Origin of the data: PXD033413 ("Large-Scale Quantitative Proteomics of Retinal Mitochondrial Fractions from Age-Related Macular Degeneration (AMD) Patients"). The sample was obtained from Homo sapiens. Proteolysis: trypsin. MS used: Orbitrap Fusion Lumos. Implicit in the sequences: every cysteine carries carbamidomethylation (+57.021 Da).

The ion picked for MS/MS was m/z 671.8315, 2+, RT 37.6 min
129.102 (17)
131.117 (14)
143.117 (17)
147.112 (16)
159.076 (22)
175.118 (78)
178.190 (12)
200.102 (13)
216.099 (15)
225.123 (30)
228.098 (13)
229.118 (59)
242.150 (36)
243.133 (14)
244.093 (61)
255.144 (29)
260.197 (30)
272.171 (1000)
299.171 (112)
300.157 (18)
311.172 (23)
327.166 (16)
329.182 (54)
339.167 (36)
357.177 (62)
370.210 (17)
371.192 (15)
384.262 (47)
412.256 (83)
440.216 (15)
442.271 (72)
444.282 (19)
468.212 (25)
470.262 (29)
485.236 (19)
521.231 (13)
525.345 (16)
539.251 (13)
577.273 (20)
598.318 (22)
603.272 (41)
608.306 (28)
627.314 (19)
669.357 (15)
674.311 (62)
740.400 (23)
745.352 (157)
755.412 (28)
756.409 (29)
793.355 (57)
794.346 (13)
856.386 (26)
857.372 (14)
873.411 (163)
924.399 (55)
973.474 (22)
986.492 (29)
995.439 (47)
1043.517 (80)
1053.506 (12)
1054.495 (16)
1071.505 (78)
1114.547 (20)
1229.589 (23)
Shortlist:
1) LN(+0.98)AGLQAASEDPR, 99%
Molecular formula: C55H91N17O22; Calculated mass: 1341.6525 Da; Mass error: -3.0 ppm; Intensity explained: 73%; Backbone bonds with an ion: 10 of 12; From protein: Retinol-binding protein 3 (RBP3, P10745); Location: 372-384; Organism: Homo sapiens
Fragment annotation:
mz,ion
272.171,y2
873.411,y8
745.352,y7
299.171,int(GLQ)
1043.517,y10
175.118,y1
1071.505,b11
357.177,b4
674.311,y6
244.093,int(N(+0.98)AG)
229.118,b2
329.182,a4
603.272,y5
339.167,b4-H2O
242.150,int(LQ)
986.492,y9
470.262,b5
255.144,y2-NH3
856.386,y8-NH3
1229.589,y12
740.400,b8
598.318,b6
159.076,int(AS)
1114.547,y11
485.236,y9-NH3^2
300.157,b3
370.210,int(AGLQ)
669.357,b7
200.102,int(QA)